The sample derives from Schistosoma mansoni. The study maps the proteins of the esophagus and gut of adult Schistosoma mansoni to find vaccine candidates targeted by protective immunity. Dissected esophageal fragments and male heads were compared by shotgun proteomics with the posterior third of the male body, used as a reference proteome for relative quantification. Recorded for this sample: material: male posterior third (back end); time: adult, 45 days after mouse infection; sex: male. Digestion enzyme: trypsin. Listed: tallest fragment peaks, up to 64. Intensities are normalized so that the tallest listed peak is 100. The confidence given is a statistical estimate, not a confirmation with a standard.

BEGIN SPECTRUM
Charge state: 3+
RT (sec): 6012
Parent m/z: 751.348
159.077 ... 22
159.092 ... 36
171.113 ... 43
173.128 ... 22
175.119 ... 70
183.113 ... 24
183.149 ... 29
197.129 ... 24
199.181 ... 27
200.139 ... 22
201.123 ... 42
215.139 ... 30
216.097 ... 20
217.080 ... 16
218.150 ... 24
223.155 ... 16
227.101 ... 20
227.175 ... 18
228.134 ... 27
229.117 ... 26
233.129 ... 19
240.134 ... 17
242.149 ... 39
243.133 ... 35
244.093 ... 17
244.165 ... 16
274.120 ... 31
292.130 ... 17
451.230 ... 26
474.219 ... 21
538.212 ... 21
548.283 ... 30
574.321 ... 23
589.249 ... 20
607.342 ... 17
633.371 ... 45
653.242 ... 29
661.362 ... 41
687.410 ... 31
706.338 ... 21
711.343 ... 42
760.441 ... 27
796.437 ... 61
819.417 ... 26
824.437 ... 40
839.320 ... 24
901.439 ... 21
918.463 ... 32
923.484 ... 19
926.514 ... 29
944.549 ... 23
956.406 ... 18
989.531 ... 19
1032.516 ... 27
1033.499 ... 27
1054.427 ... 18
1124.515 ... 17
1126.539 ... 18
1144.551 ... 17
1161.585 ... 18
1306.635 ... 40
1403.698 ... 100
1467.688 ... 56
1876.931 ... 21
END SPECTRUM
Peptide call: SASEVTHEDYM[+15.9949]DAILEVQAK (0.90)
Modified residues: oxidation on M11 | Chemical formula: C95H150N24O37S | Monoisotopic mass: 2251.0314 Da | Matched intensity: 12% | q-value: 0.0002 | Neutral mass: 2251.022 Da | Residues whose order the peaks leave open: S1-A2, S3-V5, T6-E8, Y10-I14, E16-Q18, A19-K20
Fragment ions: y2 (218.15) | y5 (574.32) | y6 (687.41) | y12²⁺ (706.34) | b2 (159.08) | b5 (474.22) | b9 (956.41) | y2-H2O (200.14) | y2-NH3 (201.12)